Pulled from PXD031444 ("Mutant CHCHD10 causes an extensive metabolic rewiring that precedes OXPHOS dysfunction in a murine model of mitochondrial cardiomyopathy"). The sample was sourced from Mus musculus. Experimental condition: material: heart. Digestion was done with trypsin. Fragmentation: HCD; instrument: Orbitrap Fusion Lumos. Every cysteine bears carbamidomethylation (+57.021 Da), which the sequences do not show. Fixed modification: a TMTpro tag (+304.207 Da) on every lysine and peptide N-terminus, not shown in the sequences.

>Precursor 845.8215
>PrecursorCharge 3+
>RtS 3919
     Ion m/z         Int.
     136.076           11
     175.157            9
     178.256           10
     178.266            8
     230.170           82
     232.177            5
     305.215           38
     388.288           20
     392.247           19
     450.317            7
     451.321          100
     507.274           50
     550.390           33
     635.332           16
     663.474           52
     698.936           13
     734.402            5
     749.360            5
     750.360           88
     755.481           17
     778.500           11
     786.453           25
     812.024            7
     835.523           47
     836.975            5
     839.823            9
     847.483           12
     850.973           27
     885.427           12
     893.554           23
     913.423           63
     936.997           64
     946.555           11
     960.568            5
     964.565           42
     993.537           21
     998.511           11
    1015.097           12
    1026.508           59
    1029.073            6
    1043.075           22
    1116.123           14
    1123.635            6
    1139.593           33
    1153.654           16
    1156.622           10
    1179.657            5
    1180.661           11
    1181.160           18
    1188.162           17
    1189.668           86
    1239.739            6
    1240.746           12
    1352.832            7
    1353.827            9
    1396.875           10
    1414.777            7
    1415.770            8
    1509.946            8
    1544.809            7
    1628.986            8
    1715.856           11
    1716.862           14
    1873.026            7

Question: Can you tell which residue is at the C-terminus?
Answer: K, that is, lysine.

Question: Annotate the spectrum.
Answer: {"y1 +K": 451.32, "y2 +V": 550.39, "y3 +L": 663.47, "y4 +D": 778.50, "y5 +G": 835.52, "y6 +E": 964.57, "y7 +K": 1396.88, "y7²⁺": 698.94, "y8 +L": 1509.95, "y8²⁺": 755.48, "y9²⁺ +I": 812.02, "y10²⁺ +Y": 893.55, "y12²⁺ +QD": 1015.10, "b1 +S": 392.25, "b2 +D": 507.27, "b3 +Q": 635.33, "b4 +D": 750.36, "b5 +Y": 913.42, "b6 +I": 1026.51, "b7 +L": 1139.59, "b8²⁺ +K": 786.45, "b9²⁺ +E": 850.97, "b11²⁺ +GD": 937.00, "b12²⁺ +L": 993.54, "b13²⁺ +V": 1043.08, "y6-H2O": 946.56, "a5": 885.43, "a6": 998.51, "precursor-H2O³⁺": 839.82, "internal-KEGD": 734.40, "Imm-Y": 136.08, "whole tag": 305.22}

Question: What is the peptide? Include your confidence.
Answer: SDQDYILKEGDLVK
Confidence in the match: secure

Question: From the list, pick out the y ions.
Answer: y1, y2, y3, y4, y5, y6, y7, y8, y9, y10 and y12.

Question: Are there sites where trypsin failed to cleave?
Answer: Yes: after K8 (1 in all).

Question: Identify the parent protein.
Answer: Proliferation-associated protein 2G4 (Pa2g4, P50580), residues 94 to 107.

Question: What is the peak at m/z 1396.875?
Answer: m/z 1396.875 = y7; the last 7 residues (KEGDLVK), charge 1+.